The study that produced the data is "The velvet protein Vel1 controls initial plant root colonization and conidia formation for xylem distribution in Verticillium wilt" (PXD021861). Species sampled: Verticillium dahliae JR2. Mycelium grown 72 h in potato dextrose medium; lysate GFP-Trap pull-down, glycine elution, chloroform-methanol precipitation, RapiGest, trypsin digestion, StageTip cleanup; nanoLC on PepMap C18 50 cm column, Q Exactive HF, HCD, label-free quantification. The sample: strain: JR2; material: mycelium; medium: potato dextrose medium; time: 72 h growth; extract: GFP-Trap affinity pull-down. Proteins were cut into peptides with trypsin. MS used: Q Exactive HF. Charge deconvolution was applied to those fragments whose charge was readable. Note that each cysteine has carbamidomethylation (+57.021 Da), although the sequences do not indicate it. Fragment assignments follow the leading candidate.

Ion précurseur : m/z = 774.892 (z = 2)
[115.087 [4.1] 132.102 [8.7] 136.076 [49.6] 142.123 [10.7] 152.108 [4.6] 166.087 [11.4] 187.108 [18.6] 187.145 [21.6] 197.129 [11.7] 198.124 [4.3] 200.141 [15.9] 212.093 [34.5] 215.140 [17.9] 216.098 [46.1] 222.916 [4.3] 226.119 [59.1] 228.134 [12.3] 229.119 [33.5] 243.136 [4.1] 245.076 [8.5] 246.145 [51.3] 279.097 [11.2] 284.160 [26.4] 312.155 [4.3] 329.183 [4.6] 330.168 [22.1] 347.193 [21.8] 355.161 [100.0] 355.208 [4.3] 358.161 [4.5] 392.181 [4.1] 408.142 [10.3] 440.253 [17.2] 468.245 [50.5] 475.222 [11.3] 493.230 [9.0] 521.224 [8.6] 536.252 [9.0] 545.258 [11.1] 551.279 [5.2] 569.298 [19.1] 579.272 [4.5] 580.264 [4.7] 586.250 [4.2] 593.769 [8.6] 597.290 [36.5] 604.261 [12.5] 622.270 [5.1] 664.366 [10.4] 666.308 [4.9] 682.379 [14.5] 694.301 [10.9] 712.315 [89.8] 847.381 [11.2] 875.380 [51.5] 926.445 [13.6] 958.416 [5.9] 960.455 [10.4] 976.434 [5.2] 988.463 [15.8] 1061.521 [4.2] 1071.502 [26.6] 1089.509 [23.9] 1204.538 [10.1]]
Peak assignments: 355.161 internal PQE, 712.315 internal PQEIED, 246.145 y2, 468.245 internal PQEI, 136.076 immonium Y, 597.290 internal PQEIE, 229.119 y2-17, 1071.502 b9-18, 1089.509 b9, 330.168 y3-17, 347.193 y3, 187.145 a2, 569.298 b5, 215.140 b2, 440.253 b4, 682.379 b6, 926.445 b8, 228.134 y2-18, 197.129 b2-18, 664.366 b6-18, 408.142 internal EDY, 493.230 internal DYLT, 132.102 y1, 521.224 internal IEDY, 551.279 b5-18, 329.183 y3-18, 358.161 internal IED, 1061.521 a9, 392.181 internal DYL
Putative peptide: LTPQEIEDYLTNL [almost certain, 99%]
Chemical formula: C69H109N15O25 | Calculated mass: 1547.7719 Da | Backbone bonds with an ion: 9 of 12 | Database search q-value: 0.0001 | Protein match: Proteasome subunit alpha type (BJF96_g337, A0A2J8E143) | Location: 265-277 | Species: Verticillium dahliae | Neutral mass: 1547.769 Da | Stretches of unproven order: L1-T2, P3-Q4, E7-D8